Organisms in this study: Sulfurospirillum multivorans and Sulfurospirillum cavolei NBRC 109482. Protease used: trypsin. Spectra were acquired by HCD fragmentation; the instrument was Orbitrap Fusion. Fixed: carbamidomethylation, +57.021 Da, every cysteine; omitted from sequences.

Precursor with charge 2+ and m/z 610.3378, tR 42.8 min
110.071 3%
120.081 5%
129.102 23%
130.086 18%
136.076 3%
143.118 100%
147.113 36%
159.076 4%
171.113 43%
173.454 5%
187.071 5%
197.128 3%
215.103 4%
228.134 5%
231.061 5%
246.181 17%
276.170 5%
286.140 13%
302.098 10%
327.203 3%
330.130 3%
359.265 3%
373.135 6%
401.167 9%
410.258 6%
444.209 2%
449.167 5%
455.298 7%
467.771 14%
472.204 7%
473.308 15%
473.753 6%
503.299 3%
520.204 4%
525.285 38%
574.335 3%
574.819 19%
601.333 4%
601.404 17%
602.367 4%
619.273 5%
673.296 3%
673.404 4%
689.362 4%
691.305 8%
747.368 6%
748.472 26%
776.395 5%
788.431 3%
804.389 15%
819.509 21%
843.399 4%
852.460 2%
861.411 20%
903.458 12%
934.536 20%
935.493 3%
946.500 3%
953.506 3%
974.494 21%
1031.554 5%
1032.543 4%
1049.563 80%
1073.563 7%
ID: AVDDAFKNIVK, high, 99%
Mods: none
Elemental formula: C55H90N14O17
Error: +0.2 ppm
Intensity explained: 87%
Backbone bonds with an ion: 10 of 10
Measured neutral mass: 1218.661 Da
Fragment assignments: F immonium (120.081); y1-H2O (129.102); y1-NH3 (130.086); a2 (143.118); y1 (147.113); internal DA-CO (159.076); b2 (171.113); internal DA (187.071); internal VD (215.103); internal NI (228.134); internal DD (231.061); y2 (246.181); internal FK (276.170); b3 (286.140); internal DDA (302.098); internal NIV (327.203); internal VDD (330.130); y3 (359.265); b4 (401.167); y7 2+ (410.258); a5 (444.209); internal DDAF (449.167); y4-H2O (455.298); y8 2+ (467.771); b5 (472.204); y4 (473.308); internal FKNI (503.299); y9 2+ (525.285); y10 2+ (574.819); parent-H2O 2+ (601.333); y5 (601.404); b6 (619.273); b7 (747.368); y6 (748.472); y7 (819.509); b8-H2O (843.399); b8 (861.411); y8 (934.536); a9 (946.500); b9 (974.494); y9-H2O (1031.554); y9-NH3 (1032.543); y9 (1049.563); b10 (1073.563)